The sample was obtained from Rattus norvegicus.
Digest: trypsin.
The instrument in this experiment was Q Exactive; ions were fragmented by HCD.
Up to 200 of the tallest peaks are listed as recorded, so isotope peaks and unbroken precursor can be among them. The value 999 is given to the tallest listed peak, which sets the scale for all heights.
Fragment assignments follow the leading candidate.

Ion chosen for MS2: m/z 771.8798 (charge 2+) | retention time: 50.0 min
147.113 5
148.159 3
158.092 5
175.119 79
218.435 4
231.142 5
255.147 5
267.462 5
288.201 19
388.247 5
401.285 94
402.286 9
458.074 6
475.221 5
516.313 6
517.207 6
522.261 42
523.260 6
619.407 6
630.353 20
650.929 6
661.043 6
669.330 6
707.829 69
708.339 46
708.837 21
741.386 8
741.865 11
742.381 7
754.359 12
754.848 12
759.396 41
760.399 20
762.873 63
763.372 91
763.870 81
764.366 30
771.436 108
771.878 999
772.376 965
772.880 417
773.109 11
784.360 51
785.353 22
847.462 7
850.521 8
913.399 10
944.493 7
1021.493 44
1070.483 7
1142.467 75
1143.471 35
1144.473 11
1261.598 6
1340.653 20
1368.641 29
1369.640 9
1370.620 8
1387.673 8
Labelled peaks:
m/z 158.092: y1-NH3
m/z 175.119: y1
m/z 288.201: y2
m/z 401.285: y3
m/z 402.286: y3 isotope
m/z 516.313: y4
m/z 522.261: b4
m/z 523.260: b4 isotope
m/z 630.353: y5
m/z 669.330: b5
m/z 707.829: y11²⁺
m/z 741.386: y6-H2O
m/z 759.396: y6
m/z 760.399: y6 isotope
m/z 762.873: p-H2O²⁺
m/z 763.372: p-H2O²⁺ isotope
m/z 763.870: p-H2O²⁺ 2nd isotope
m/z 764.366: p-H2O²⁺ 3rd isotope
m/z 771.878: p²⁺
m/z 772.376: p²⁺ isotope
m/z 772.880: p²⁺ 2nd isotope
m/z 784.360: b6
m/z 913.399: b7
m/z 1021.493: y8
m/z 1142.467: b9
m/z 1143.471: b9 isotope
m/z 1144.473: b9 2nd isotope
m/z 1368.641: b11
m/z 1369.640: b11 isotope
Possible sequences:
- KKQDFDENDILR plus a sodium ion in place of a proton (+21.982 Da), site not determined | fairly high, 90%
Measured neutral mass: 1541.745 Da